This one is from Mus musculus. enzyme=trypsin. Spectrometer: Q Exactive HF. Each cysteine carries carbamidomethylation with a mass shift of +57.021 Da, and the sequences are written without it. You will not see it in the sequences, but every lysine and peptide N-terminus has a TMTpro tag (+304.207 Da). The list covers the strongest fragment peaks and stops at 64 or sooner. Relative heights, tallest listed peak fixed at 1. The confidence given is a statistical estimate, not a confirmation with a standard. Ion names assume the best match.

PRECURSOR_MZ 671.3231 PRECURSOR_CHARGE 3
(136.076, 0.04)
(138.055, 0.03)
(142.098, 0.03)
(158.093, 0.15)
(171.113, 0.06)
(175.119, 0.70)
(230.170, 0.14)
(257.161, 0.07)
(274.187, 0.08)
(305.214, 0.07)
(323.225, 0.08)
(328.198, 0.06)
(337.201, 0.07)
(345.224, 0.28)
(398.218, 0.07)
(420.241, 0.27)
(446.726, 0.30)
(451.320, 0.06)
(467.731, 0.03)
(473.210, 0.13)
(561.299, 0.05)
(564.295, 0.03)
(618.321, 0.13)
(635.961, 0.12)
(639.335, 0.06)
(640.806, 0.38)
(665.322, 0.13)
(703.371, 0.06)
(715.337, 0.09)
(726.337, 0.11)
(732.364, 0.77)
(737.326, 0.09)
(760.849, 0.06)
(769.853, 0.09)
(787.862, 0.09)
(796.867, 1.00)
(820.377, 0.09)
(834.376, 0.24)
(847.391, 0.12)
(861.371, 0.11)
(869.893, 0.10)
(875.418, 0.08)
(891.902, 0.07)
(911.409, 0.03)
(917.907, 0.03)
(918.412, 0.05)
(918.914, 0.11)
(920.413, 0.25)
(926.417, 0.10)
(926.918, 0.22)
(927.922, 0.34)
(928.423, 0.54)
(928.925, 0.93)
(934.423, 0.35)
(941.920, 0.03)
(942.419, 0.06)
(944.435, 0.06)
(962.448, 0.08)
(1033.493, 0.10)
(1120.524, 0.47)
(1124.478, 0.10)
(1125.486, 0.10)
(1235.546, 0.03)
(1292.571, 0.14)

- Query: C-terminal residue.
  Arginine (R)

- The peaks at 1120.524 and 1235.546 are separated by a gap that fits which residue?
  Difference 115.022, in line with aspartate (D) (residue mass 115.027).

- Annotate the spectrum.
  - 175.119: y1 +R
- 274.187: y2 +V
- 345.224: y3 +A
- 561.299: y5 +SE
- 618.321: y6 +G
- 732.364: y7 +N
- 847.391: y8 +D
- 934.423: y9 +S
- 1033.493: y10 +V
- 1120.524: y11 +S
- 1235.546: y12 +D
- 1292.571: y13 +G
- 796.867: y16^2 +SGR
- 420.241: b1 +D
- 564.295: b3 +SG
- 446.726: b6^2 +RGD
- 640.806: b10^2
- 726.337: b12^2 +NG
- 769.853: b13^2 +S
- 834.376: b14^2 +E
- 869.893: b15^2 +A
- 158.093: y1-NH3
- 257.161: y2-NH3
- 328.198: y3-NH3
- 715.337: y7-NH3
- 787.862: y16-H2O^2
- 703.371: b4-NH3
- 875.418: b6-NH3
- 962.448: b7-NH3
- 760.849: b13-H2O^2
- 665.322: p-H2O^3
- 171.113: int. AV
- 305.214: tag ion

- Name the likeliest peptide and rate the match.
  DSGRGDSVSDNGSEAVR
Est. probability: 99%
Lower-ranked matches: none

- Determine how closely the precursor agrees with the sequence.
  The calculated m/z is 671.3249, so the error is -2.6 ppm.

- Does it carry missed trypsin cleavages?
  1 left uncut: after R4.

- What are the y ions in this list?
  y1, y2, y3, y5, y6, y7, y8, y9, y10, y11, y12, y13 and y16.

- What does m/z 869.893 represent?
  Assignment for m/z 869.893: b15^2, i.e. the first 15 residues (DSGRGDSVSDNGSEA), charge 2+.